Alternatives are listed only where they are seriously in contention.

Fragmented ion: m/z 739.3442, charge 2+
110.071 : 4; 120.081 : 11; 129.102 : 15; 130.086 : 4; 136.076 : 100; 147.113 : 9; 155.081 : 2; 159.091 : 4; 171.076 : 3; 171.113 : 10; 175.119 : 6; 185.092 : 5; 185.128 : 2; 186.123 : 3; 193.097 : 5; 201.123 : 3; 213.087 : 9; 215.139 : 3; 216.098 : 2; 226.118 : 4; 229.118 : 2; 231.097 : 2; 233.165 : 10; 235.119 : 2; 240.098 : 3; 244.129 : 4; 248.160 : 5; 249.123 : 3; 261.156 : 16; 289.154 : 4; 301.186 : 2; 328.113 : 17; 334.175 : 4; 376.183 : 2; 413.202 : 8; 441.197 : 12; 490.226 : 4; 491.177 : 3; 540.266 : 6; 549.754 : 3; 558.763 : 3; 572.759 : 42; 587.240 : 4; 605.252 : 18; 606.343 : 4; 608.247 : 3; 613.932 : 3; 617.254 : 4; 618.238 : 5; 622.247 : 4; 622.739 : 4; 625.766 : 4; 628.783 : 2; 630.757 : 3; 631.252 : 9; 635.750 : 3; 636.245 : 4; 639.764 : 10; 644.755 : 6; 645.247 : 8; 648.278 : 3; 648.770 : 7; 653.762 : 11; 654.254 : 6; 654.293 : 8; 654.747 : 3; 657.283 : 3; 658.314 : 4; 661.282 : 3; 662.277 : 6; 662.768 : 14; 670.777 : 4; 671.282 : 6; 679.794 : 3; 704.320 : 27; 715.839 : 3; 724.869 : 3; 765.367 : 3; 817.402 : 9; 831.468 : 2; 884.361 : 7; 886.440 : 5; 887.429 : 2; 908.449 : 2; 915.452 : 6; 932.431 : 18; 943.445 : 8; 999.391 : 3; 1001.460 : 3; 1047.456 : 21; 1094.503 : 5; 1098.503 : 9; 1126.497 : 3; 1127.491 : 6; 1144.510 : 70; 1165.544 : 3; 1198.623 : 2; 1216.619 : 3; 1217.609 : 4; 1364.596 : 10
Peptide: IGYPDDIVS[+27.9949]NDNK (90%)
Mods: formylation on S9 | Molecular formula: C63H96N16O25 | Calculated mass: 1476.6733 Da | Backbone bonds with an ion: 12 of 12 | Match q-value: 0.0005 | Protein match: Neprilysin (MME, P08473) | Taxon: Homo sapiens | Observed mass: 1476.674 Da
Fragment assignments: y1 147.113; y2 261.156; y3 376.183; y4 490.226; y5 605.252; y6 704.320; y7 817.402; y8 932.431; y9 1047.456; y10 1144.510; y10^2 572.759; y11^2 654.293; y12 1364.596; b2 171.113; b3 334.175; b6 661.282; y1-H2O 129.102; y1-NH3 130.086; y2-NH3 244.129; y5-H2O 587.240; y10-H2O 1126.497; y10-NH3 1127.491; internal PD-CO 185.092; internal DI-CO 201.123; internal PD 213.087; internal DI 229.118; internal PDD 328.113; internal PDDI 441.197; internal YPDD 491.177; internal PDDIV 540.266; immonium Y 136.076

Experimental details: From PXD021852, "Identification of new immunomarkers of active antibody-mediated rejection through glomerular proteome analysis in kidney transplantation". Taxonomy: Homo sapiens. The sample: material: laser-microdissected glomeruli from FFPE kidney allograft biopsy. Protein digestion was performed with trypsin. For these measurements the instrument was Orbitrap Fusion Lumos.